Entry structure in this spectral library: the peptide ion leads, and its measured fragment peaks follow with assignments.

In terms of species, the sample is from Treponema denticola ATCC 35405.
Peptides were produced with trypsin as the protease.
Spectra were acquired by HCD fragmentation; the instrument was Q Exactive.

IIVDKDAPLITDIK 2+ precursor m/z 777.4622
120.081 29
129.102 97 y(1)-H2O
130.087 31 y(1)-NH3
131.118 23
136.076 29
138.055 10
143.082 12
143.118 14
147.113 51 y(1)
169.097 10
171.077 18
175.119 28
183.149 11
185.165 10
199.181 100 a(2)
201.124 13
210.026 54
211.144 18
212.041 14
225.124 18
226.119 21
227.176 69 b(2)
228.098 40
242.150 40
244.130 20
246.109 15
258.109 15
260.197 40 y(2)
284.124 12 int(DAP)
285.040 16
310.140 11
325.187 15
341.146 11
349.190 9
359.156 11 int(DKD)
381.179 18
397.210 16 int(DAPL)
447.680 13
448.182 18
466.270 11
476.273 25 y(4)
483.142 11
494.261 29
540.305 23 int(PLITD)
573.363 13
579.354 11
589.357 10 y(5)
607.348 22
612.385 55
713.432 30
736.391 19
754.408 9
755.428 10 b(7)
784.469 64
785.460 25
799.494 38 y(7)
864.485 10
870.533 19 y(8)
882.495 89
883.525 45
985.560 20 y(9)
1113.654 10 y(10)
1195.566 38
1228.678 10 y(11)
Probability correct: 0.99

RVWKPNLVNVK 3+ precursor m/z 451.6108
120.081 10 b(2)-NH3++
129.102 100 y(1)-H2O
130.066 10
130.086 49 y(1)-NH3
136.076 8
141.102 8
147.113 42 y(1)
156.102 10
157.109 8
159.092 13 imm. W
167.082 6
169.134 6
173.129 10
175.119 15
183.113 6
185.165 7
186.123 8
197.129 9
200.139 6
201.124 88
211.156 18
212.103 28
214.119 15
216.098 5
228.183 12 a(2)
239.151 9 b(2)-NH3
246.182 9 y(2)
256.177 16 b(2)
260.198 7
298.154 6
325.187 23 int(PNL)
327.202 11 int(NLV)
360.225 15 y(3)
361.245 5
368.716 9
379.235 6
382.715 13 b(6)-NH3++
398.202 7
414.263 23 a(3)
416.213 6
425.265 8
433.772 35
438.763 7 b(7)-H2O++
439.259 9 b(7)-NH3++
442.257 30 b(3)
447.769 9 b(7)++
459.287 31
460.796 6
474.794 12
475.291 14
483.307 16
497.305 5 b(8)++
538.300 6 int(PNLVN)
553.325 6 b(4)-NH3
554.326 7 b(9)++
570.352 38 b(4)
572.376 9 y(5)
574.354 7
639.373 7
675.406 23
686.421 9 y(6)
781.446 8 b(6)
783.469 7 y(7)
791.430 5
Probability correct: 0.99

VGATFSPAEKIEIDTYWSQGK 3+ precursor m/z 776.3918
120.081 47 imm. F
129.066 7 int(GA)
129.102 87 a(2)
130.065 14
130.086 11 y(1)-NH3
136.076 33 imm. Y
141.102 15 int(PA-CO)
145.097 7 int(AT-CO)
147.113 15 y(1)
157.098 100 b(2)
159.092 39 imm. W
169.098 26 int(PA)
173.092 15 int(AT)
183.113 17
185.092 14 int(SP)
186.124 11 y(2)-H2O
201.124 7
204.135 42 y(2)
212.103 25 int(GAT-H2O)
216.098 9 int(SQ)
221.129 27 int(TF-CO)
228.135 30 b(3)
230.114 24 int(GAT)
231.114 8 int(TF-H2O)
235.108 8 int(FS)
238.119 9 int(SPA-H2O)
240.135 34 int(EK-H2O)
243.134 7 int(IE)
249.124 13 int(TF)
256.130 14 int(SPA)
258.146 11 int(EK)
270.145 9
298.140 38 int(PAE)
302.152 6
311.172 20 b(4)-H2O
314.181 16 y(3)-H2O
315.166 32 y(3)-NH3
329.182 12 b(4)
331.176 11
332.194 20 y(3)
350.151 7 int(YW)
359.171 10
362.135 7
363.169 7
385.173 17 int(SPAE)
402.201 8 y(4)-NH3
419.226 66 y(4)
426.236 31 int(PAEK)
513.267 9
521.309 14
539.321 11 int(PAEKI)
605.306 38 y(5)
626.352 9
668.364 12 int(PAEKIE)
755.398 9
768.368 16 y(6)
781.453 7
869.415 18 y(7)
882.947 7 y(15)++
883.448 9 y(15)++ isotope
984.442 21 y(8)
1097.527 14 y(9)
1226.572 19 y(10)
1339.654 14 y(11)
Probability correct: 0.99

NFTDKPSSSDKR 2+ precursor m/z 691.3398
120.081 21 imm. F
129.102 67
130.066 3
136.076 4
175.087 2
175.119 31 y(1)
217.098 9
226.119 14
234.124 52 a(2)
244.130 14 int(DK)
251.103 2
262.119 27 b(2)
286.186 2 y(2)-NH3
303.214 100 y(2)
317.870 2
327.166 5
329.112 3
345.918 8
346.140 4 b(3)-NH3
363.168 5 b(3)
388.699 3 y(7)++
421.895 9
439.904 16
452.751 2 y(8)++
474.183 3 int(PSSSD)
477.810 3
481.519 2
551.781 3 y(10)-H2O++
601.285 2
602.283 5 int(PSSSDK)
679.337 9 y(6)
682.831 3 parent-NH3++
730.378 2
758.380 5 y(7)-H2O
776.390 94 y(7)
904.482 24 y(8)
1019.512 10 y(9)
1120.559 15 y(10)
1201.528 2
Probability correct: 0.99